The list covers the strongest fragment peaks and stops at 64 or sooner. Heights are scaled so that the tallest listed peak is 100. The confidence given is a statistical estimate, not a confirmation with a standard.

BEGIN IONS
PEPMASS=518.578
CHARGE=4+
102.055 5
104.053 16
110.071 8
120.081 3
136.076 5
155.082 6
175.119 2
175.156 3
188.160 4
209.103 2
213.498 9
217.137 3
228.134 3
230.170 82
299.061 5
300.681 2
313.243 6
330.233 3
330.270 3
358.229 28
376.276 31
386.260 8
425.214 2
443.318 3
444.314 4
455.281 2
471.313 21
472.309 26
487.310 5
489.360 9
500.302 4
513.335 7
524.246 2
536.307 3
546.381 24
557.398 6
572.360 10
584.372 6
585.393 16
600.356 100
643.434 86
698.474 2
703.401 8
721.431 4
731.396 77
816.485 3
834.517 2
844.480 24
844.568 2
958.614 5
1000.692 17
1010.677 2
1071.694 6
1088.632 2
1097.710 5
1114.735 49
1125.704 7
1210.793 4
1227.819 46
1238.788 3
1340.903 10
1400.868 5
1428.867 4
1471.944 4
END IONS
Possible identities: {"(+229.16)-QLEMILNK(+229.16)PGLK(+229.16)": "99%"}
Molecular formula: C86[13C]12H170N19[15N]3O23S
Calculated mass: 2070.2844 Da
Matched intensity: 85%
Measured neutral mass: 2070.283 Da
Order not shown by the fragments: none
Annotation: 102.055 -> imm(E); 104.053 -> imm(M); 155.082 -> int PG; 228.134 -> int LN; 230.170 -> intact tag; 330.233 -> a1+; 358.229 -> b1+; 376.276 -> y1+; 443.318 -> a2+; 444.314 -> int NK(+229.16)-CO; 471.313 -> b2+; 472.309 -> int NK(+229.16); 489.360 -> y2+; 546.381 -> y3+; 572.360 -> a3+; 585.393 -> int LNK(+229.16); 600.356 -> b3+; 643.434 -> y4+; 698.474 -> int ILNK(+229.16); 703.401 -> a4+; 731.396 -> b4+; 816.485 -> a5+; 844.480 -> b5+; 1000.692 -> y5+; 1097.710 -> y6-NH3+; 1114.735 -> y6+; 1210.793 -> y7-NH3+; 1227.819 -> y7+; 1340.903 -> y8+; 1400.868 -> a8+; 1428.867 -> b8+; 1471.944 -> y9+

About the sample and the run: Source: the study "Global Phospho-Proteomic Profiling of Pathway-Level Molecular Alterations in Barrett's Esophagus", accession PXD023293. The sample was taken from Homo sapiens. Conditions of this sample: material: esophageal biopsy; multiplexed: Barrett's esophagus, paired adjacent normal and non-Barrett's control biopsies. Digested with trypsin. The instrument was Q Exactive HF-X. Where isotope peaks gave a fragment's charge, it was converted to its singly charged m/z.